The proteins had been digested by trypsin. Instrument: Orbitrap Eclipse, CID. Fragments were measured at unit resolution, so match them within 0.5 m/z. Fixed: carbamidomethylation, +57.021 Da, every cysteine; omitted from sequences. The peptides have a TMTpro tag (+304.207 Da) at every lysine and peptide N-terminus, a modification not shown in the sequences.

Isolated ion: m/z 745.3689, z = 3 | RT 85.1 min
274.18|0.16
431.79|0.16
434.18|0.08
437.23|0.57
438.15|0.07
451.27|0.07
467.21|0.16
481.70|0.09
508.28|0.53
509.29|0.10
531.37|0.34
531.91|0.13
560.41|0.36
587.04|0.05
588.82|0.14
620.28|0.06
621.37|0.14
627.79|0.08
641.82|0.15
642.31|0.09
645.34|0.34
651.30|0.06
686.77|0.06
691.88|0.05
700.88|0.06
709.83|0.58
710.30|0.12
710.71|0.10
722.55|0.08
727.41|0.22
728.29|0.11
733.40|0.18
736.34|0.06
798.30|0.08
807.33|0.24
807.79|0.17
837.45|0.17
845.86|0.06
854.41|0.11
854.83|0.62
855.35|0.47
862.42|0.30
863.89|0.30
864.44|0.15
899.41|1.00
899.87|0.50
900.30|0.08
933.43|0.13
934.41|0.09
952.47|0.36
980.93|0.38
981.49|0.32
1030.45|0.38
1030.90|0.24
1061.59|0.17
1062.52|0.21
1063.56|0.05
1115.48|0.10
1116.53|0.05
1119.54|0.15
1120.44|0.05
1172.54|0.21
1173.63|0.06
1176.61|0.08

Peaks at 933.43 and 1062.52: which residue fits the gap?
They sit 129.09 apart, and that matches glutamate (E) (residue mass 129.04).

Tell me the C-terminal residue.
That is arginine (R).

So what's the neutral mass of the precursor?
The m/z less the proton mass (1.00728), all multiplied by 3, is 2233.085 Da.

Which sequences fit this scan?
* EWLEAEGYDDTIAYVR (confident)

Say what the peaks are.
899.41 -> b13^2+, 854.83 -> b12-H2O^2+, 437.23 -> y3, 508.28 -> y4, 1030.45 -> b15^2+, 980.93 -> b14^2+, 560.41 -> b7^2+, 952.47 -> y8, 863.89 -> b12^2+, 862.42 -> b4, 807.33 -> b11^2+, 1172.54 -> y10, 1062.52 -> b6, 733.40 -> b3, 837.45 -> y7, 274.18 -> y2, 641.82 -> b8^2+, 1119.54 -> b7, 621.37 -> y5, 933.43 -> b5, 531.91 -> b6^2+, 509.29 -> y4 13C, 1115.48 -> y9, 934.41 -> b5 13C, 798.30 -> b11-H2O^2+, 434.18 -> b1, 722.55 -> y6, 438.15 -> y3 13C, 651.30 -> y11^2+, 1173.63 -> y10 13C, 686.77 -> y12^2+, 620.28 -> b2, 1116.53 -> y9 13C, 587.04 -> y10^2+, 1120.44 -> b7 13C, 1063.56 -> b6 13C